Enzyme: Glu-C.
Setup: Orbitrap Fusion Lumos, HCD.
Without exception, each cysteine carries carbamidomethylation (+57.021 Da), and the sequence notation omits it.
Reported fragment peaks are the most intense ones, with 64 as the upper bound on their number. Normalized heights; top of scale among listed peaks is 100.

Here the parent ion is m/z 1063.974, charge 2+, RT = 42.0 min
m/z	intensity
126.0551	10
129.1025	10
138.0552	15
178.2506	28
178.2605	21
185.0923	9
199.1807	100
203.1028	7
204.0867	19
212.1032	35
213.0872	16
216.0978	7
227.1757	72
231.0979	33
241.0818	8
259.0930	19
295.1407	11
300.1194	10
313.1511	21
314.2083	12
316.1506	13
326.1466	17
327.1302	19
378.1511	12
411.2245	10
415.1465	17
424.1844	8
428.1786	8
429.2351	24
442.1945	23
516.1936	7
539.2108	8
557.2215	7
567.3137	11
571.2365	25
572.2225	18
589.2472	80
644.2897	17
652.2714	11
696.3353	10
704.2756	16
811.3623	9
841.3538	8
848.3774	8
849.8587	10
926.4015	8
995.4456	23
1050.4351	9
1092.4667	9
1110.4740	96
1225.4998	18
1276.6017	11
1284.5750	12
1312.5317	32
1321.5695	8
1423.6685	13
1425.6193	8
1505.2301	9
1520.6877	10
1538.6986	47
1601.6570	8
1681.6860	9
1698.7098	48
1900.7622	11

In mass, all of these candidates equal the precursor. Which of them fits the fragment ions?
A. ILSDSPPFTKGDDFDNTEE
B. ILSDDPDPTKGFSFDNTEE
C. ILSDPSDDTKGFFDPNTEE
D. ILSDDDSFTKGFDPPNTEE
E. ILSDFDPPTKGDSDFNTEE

The answer is C. Ion matches (b and y): 7 for A, 7 for B, 14 for C, 9 for D and 8 for E.

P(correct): 0.99
Ion assignments: 185.0923 -> int(PS); 199.1807 -> a2; 203.1028 -> int(TE-CO); 212.1032 -> int(PN); 213.0872 -> int(DP); 216.0978 -> int(NT); 227.1757 -> b2; 231.0979 -> int(TE); 259.0930 -> y2-H2O; 295.1407 -> int(PNT-H2O); 300.1194 -> int(SDP); 313.1511 -> int(PNT); 314.2083 -> b3; 316.1506 -> int(LSD); 327.1302 -> int(DPN); 378.1511 -> y3; 411.2245 -> b4-H2O; 415.1465 -> int(DPSD); 428.1786 -> int(DPNT); 429.2351 -> b4; 442.1945 -> int(PNTE); 516.1936 -> int(PSDDT); 571.2365 -> y5-H2O; 572.2225 -> y5-NH3; 589.2472 -> y5; 644.2897 -> int(PSDDTK); 704.2756 -> y6; 841.3538 -> y15-NH3++; 849.8587 -> y15++; 926.4015 -> b9-H2O; 1276.6017 -> b12; 1284.5750 -> y11; 1423.6685 -> b13; 1520.6877 -> b14-H2O; 1538.6986 -> b14; 1601.6570 -> y14; 1681.6860 -> y15-NH3; 1698.7098 -> y15; 1900.7622 -> y17